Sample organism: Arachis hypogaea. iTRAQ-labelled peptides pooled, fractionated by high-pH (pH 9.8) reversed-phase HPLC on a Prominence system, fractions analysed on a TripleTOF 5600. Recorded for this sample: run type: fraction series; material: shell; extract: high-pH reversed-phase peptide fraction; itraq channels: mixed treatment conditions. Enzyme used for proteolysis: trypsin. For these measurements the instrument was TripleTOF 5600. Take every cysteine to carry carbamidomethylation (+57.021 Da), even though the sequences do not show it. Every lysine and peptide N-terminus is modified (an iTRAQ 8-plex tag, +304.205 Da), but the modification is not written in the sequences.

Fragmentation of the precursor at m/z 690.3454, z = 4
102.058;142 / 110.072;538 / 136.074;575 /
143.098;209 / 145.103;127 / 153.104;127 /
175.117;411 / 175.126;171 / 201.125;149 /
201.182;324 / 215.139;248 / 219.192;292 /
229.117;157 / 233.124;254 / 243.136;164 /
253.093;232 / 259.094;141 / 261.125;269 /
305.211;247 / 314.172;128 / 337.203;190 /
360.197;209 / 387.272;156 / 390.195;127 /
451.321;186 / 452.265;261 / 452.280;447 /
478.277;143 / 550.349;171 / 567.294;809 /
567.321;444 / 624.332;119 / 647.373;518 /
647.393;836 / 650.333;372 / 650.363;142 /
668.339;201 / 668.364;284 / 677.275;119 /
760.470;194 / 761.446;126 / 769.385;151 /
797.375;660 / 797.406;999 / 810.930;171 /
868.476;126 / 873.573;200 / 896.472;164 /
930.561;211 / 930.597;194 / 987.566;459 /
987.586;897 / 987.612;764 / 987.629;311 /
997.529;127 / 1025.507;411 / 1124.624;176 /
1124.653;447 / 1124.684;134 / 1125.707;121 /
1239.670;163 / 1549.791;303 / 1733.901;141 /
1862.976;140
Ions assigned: 175.117 is y1 +R, 387.272 is y3 +VI, 550.349 is y4 +Y, 647.393 is y5 +P, 760.470 is y6 +L, 873.573 is y7 +I, 930.561 is y8 +G, 987.586 is y9 +G, 1124.653 is y10 +H, 1239.670 is y11 +D, 1549.791 is y13 +YF, 810.930 is y14^2 +A, 1733.901 is y15 +L, 1862.976 is y16 +E, 452.280 is b1 +F, 567.321 is b2 +D, 668.364 is b3 +T, 797.406 is b4 +E, 896.472 is b5 +V, 1025.507 is b6 +E, 650.333 is b3-H2O, 868.476 is a5, 201.125 is internal-EV-CO, 215.139 is internal-EL-CO, 229.117 is internal-EV, 233.124 is internal-PY-CO, 243.136 is internal-EL, 253.093 is internal-DH, 261.125 is internal-PY, 314.172 is internal-ELA, 360.197 is internal-PYV, 102.058 is immonium E, 110.072 is immonium H, 136.074 is immonium Y, 305.211 is tag ion
Peptide call: FDTEVELAYFDHGGILPYVIR (secure, 99%)
PTMs: only the fixed ones; Chemical formula: C123[13C]7H192N29[15N]O36; Calculated mass: 2757.4321 Da; Share of listed intensity explained: 60%; Observed mass: 2757.352 Da